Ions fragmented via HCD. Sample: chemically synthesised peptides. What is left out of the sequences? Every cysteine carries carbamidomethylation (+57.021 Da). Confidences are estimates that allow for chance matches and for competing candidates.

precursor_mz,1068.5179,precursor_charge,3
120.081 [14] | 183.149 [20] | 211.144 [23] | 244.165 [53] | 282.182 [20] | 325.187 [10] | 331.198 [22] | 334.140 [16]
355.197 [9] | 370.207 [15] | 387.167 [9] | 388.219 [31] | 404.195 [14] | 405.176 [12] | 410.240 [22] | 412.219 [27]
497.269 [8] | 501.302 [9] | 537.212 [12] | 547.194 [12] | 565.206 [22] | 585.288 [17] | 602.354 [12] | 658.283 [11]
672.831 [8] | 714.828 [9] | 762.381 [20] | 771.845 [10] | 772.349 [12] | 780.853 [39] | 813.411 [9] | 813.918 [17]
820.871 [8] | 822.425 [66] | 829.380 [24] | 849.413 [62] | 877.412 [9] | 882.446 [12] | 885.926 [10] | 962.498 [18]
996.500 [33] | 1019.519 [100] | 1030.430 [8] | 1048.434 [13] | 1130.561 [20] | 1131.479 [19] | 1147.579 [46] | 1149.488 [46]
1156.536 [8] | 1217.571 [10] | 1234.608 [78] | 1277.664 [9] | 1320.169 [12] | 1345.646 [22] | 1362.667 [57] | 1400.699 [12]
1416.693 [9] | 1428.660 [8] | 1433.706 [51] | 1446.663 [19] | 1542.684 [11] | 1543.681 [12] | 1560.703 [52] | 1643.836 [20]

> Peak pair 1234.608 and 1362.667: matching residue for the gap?
The gap comes to 128.059. The residue that fits is glutamine (Q), residue mass 128.059.

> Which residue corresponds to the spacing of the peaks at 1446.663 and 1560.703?
Between the peaks lies a gap of 114.040, matching asparagine (N), for which the residue mass is 114.043.

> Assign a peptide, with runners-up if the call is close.
EGFACPEKETPSLNPLAQSQGLSCTLGSPK [firm]

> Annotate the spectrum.
immonium F 120.081, internal PL-CO 183.149, internal PL 211.144, y2 244.165, internal PLA 282.182, internal LNP 325.187, y3 331.198, b3 334.140, internal PEK 355.197, y4-H2O 370.207, b4-H2O 387.167, y4 388.219, b4 405.176, internal PLAQ 410.240, internal PSLN 412.219, internal PLAQS 497.269, y5 501.302, a5 537.212, b5-H2O 547.194, b5 565.206, internal PEKET 585.288, y6 602.354, b12-H2O++ 658.283, y13-H2O++ 672.831, b13-H2O++ 714.828, y7 762.381, b14-H2O++ 771.845, b14-H2O++ 13C 772.349, b14++ 780.853, y16-NH3++ 813.918, b15-NH3++ 820.871, y16++ 822.425, b15++ 829.380, y8 849.413, b16-NH3++ 877.412, b16++ 885.926, y9 962.498, y10 1019.519, b9-H2O 1030.430, b9 1048.434, y11-NH3 1130.561, b10-H2O 1131.479, y11 1147.579, b10 1149.488, y12 1234.608, y25++ 1320.169, y13-NH3 1345.646, y13 1362.667, y14 1433.706, b13 1446.663, b14-H2O 1542.684, b14-NH3 1543.681, b14 1560.703, y16 1643.836

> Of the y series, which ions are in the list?
y2, y3, y4, y5, y6, y7, y8, y9, y10, y11, y12, y13, y14, y16 and y25.

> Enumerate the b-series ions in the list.
b3, b4, b5, b9, b10, b13, b14, b15 and b16.